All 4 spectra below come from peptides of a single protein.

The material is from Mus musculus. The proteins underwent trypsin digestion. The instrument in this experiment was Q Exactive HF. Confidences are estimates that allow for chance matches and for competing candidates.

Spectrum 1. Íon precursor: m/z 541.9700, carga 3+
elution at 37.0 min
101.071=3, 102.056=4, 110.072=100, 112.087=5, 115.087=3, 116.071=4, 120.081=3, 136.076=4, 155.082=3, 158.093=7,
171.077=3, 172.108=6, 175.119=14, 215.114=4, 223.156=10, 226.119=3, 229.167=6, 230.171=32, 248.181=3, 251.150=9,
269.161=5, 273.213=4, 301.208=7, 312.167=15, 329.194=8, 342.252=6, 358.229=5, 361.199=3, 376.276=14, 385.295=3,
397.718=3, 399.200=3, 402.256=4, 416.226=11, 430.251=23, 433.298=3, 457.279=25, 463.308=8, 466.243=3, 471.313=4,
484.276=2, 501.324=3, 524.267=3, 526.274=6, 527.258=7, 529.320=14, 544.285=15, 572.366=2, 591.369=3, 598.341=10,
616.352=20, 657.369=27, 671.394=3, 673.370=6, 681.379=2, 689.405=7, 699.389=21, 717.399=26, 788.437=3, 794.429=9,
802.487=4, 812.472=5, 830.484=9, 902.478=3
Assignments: 101.071: Imm-Q | 102.056: Imm-E | 110.072: Imm-H | 112.087: Imm-R-NH3 | 155.082: internal-PG | 158.093: y1-NH3 | 175.119: y1 | 215.114: y2-NH3 | 223.156: internal-IH-CO | 230.171: whole tag | 251.150: internal-IH | 273.213: a1 | 301.208: b1 | 312.167: y3-NH3 | 329.194: y3 | 397.718: y7 2+ | 399.200: y4-NH3 | 402.256: a2 | 416.226: y4 | 430.251: b2 | 466.243: internal-HLQS | 484.276: b7 2+ | 501.324: a3 | 526.274: y5-H2O | 527.258: y5-NH3 | 529.320: b3 | 544.285: y5 | 598.341: b4-H2O | 616.352: b4 | 657.369: y6 | 689.405: a5 | 699.389: b5-H2O | 717.399: b5 | 794.429: y7 | 802.487: a6 | 812.472: b6-H2O | 830.484: b6
Peptide call: [+229.1629]-AEVSTIHLQSPGR
Estimated probability: 0.90
Lower-ranked matches: none in contention

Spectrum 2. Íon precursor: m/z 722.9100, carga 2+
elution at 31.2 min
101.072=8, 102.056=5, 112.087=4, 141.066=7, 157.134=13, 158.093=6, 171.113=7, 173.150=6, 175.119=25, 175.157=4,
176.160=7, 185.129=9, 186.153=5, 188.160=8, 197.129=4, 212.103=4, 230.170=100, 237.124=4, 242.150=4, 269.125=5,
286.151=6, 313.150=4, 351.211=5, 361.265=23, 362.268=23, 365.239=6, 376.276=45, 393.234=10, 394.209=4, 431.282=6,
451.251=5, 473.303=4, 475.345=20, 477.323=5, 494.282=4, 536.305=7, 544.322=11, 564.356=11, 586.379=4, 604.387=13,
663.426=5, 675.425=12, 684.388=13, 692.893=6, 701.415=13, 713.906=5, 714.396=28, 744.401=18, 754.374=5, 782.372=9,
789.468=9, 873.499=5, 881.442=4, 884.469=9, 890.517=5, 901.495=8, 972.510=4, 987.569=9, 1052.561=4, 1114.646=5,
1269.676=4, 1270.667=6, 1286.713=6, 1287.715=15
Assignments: 101.072: Imm-Q | 102.056: Imm-E | 112.087: Imm-R-NH3 | 158.093: y1-NH3 | 175.119: y1 | 230.170: whole tag | 242.150: internal-LGA | 286.151: y2-NH3 | 451.251: b6 2+ | 473.303: b2 | 536.305: b8 2+ | 544.322: y5 | 684.388: b4-NH3 | 701.415: b4 | 713.906: prec-H2O 2+ | 714.396: prec-NH3 2+ | 744.401: y7 | 873.499: a6 | 884.469: b6-NH3 | 901.495: b6 | 972.510: y9
Peptide call: [+229.1629]-SRLDAELGAQR
Estimated probability: 0.99
Lower-ranked matches: none in contention
Probable second peptide in the scan: [+229.1629]-YTC[+57.0215]QVSTK[+229.1629] (2+, m/z 722.90): 376.276: y1 | 477.323: y2 | 494.282: b2 | 564.356: y3 | 663.426: y4 | 782.372: b4 | 881.442: b5 | 1052.561: y7

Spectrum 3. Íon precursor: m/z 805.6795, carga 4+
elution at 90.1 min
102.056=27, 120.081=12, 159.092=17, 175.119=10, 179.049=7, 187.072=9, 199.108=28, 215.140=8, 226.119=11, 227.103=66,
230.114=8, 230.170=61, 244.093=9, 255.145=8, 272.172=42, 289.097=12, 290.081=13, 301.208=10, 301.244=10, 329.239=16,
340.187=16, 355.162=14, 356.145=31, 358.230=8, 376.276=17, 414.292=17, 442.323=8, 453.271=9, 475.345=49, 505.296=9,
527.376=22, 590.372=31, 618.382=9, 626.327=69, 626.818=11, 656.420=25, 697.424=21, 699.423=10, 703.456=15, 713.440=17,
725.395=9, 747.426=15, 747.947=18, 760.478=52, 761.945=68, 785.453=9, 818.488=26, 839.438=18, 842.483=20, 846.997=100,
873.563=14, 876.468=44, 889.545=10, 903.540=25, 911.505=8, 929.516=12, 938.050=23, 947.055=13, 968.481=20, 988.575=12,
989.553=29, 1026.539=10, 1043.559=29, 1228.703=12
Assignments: 102.056: Imm-E | 159.092: Imm-W | 175.119: y1 | 230.170: whole tag | 255.145: y2-NH3 | 272.172: y2 | 301.208: b1 | 340.187: internal-PEI | 355.162: internal-PQE | 414.292: b2 | 453.271: internal-PEIL | 527.376: b3 | 626.327: y5 | 656.420: b4 | 713.440: b5 | 725.395: y6 | 839.438: y7 | 842.483: b6 | 911.505: b7-H2O | 929.516: b7 | 968.481: y8 | 1026.539: b8-NH3 | 1043.559: b8
Peptide call: [+229.1629]-ALLEGESNPEILIWTENIENVPQEPR
Estimated probability: 0.99
Lower-ranked matches: none in contention

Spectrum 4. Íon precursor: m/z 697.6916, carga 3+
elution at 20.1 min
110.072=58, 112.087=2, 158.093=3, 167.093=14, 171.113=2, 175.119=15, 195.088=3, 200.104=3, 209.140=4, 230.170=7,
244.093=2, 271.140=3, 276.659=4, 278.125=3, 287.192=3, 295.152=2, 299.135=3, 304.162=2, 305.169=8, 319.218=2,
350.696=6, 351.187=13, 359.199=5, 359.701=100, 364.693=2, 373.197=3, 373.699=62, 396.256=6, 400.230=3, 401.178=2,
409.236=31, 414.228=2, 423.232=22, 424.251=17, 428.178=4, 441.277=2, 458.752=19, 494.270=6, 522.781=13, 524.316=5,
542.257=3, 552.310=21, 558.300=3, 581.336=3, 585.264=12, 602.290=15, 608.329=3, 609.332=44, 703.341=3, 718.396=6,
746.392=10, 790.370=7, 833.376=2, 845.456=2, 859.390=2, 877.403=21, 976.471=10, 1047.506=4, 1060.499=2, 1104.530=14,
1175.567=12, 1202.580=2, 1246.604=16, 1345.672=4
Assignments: 110.072: Imm-H | 112.087: Imm-R-NH3 | 158.093: y1-NH3 | 167.093: internal-GH-CO | 171.113: internal-VA | 175.119: y1 | 195.088: internal-GH | 200.104: internal-AAG | 230.170: whole tag | 244.093: internal-NE | 271.140: internal-AAGA | 276.659: b3 2+ | 287.192: b1 | 299.135: internal-PSN | 304.162: y2 | 305.169: b4 2+ | 364.693: b5-H2O 2+ | 373.699: b5 2+ | 396.256: a2 | 401.178: y3-NH3 | 414.228: b6-H2O 2+ | 423.232: b6 2+ | 424.251: b2 | 428.178: internal-PSNE | 458.752: b7 2+ | 494.270: b8 2+ | 522.781: b9 2+ | 524.316: a3 | 552.310: b3 | 558.300: b10 2+ | 581.336: a4 | 585.264: y5-NH3 | 602.290: y5 | 609.332: b4 | 703.341: y6 | 718.396: a5 | 746.392: b5 | 790.370: y7 | 845.456: b6 | 859.390: y8-H2O | 877.403: y8 | 976.471: y9 | 1047.506: y10 | 1104.530: y11 | 1175.567: y12 | 1246.604: y13 | 1345.672: y14
Peptide call: [+229.1629]-GHQGHVAAGAVSSTPSNER
Estimated probability: 0.99
Lower-ranked matches: none in contention

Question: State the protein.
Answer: Synemin (Synm, Q70IV5).